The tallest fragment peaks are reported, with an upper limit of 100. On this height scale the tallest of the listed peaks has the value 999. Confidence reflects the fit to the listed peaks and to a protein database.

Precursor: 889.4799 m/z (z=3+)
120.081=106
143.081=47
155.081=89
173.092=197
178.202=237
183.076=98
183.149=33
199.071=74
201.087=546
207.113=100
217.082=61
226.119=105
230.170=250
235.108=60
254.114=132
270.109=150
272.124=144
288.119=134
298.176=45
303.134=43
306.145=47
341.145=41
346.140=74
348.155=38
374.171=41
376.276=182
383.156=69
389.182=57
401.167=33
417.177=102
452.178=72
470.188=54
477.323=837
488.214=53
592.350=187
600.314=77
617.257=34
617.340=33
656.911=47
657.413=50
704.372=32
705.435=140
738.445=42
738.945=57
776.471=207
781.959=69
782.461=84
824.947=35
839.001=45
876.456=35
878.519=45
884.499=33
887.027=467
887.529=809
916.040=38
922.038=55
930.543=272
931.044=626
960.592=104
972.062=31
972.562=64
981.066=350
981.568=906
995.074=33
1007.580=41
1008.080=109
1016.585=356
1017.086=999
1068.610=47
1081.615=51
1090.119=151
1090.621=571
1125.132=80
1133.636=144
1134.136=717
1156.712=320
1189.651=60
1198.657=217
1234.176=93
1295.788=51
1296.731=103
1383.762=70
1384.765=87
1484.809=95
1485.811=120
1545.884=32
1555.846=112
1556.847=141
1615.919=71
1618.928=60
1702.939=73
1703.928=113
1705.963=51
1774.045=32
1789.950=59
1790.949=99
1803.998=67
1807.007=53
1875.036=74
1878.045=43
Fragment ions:
m/z 120.08: immonium F
m/z 173.09: a2
m/z 183.08: b2-18
m/z 201.09: b2
m/z 230.17: intact tag
m/z 254.11: b3-18
m/z 270.11: internal AES-18
m/z 272.12: b3
m/z 288.12: internal AES
m/z 298.18: internal SPL
m/z 306.15: internal SFA
m/z 376.28: y1
m/z 383.16: b4-18
m/z 401.17: b4
m/z 470.19: b5-18
m/z 477.32: y2
m/z 592.35: y3
m/z 617.26: b6-18
m/z 617.34: internal PLSYR
m/z 656.91: y10^2
m/z 657.41: y10^2 13C
m/z 705.44: y4
m/z 738.45: y11^2
m/z 738.95: y11^2 13C
m/z 776.47: y5
m/z 781.96: y12^2
m/z 782.46: y12^2 13C
m/z 878.52: y14-17^2
m/z 887.03: y14^2
m/z 887.53: y14^2 13C
m/z 922.04: y15-17^2
m/z 930.54: y15^2
m/z 960.59: y7
m/z 972.06: y16-18^2
m/z 972.56: y16-17^2
m/z 981.07: y16^2
m/z 1007.58: y17-18^2
m/z 1008.08: y17-17^2
m/z 1016.59: y17^2
m/z 1081.62: y18-17^2
m/z 1090.12: y18^2
m/z 1125.13: y19-17^2
m/z 1133.64: y19^2
m/z 1156.71: y9
m/z 1189.65: y20-17^2
m/z 1295.79: y10-17
m/z 1545.88: y12-17
Proposed sequence: EAAESFATSPLSYRPVAIALDTK[TMT6plex]
Assignment confidence: 0.99
Modifications: a TMT 6/10/11-plex tag on K23 | Elemental formula: C117[13C]4H193N28[15N]O38 | Calculated mass: 2665.4166 Da | Mass error: +0.5 ppm | Intensity explained: 51% | Bonds covered: 18 of 22 | Neutral mass: 2665.418 Da | Stretches of unproven order: E1-A2, P10-L11, P15-V16, A17-I18

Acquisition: Sample from Mus musculus. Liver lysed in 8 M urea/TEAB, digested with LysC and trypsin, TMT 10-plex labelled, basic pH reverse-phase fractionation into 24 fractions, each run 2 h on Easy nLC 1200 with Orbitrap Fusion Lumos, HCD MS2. The sample: run type: fraction series; material: liver; genotype: Hlcs floxed; time: 24 h fasted; tmt mix: eGFP-injected control and iCre-injected Hlcs liver knockout; fraction: 2. enzyme=trypsin. Fragmentation by HCD; spectra measured on Orbitrap Fusion Lumos.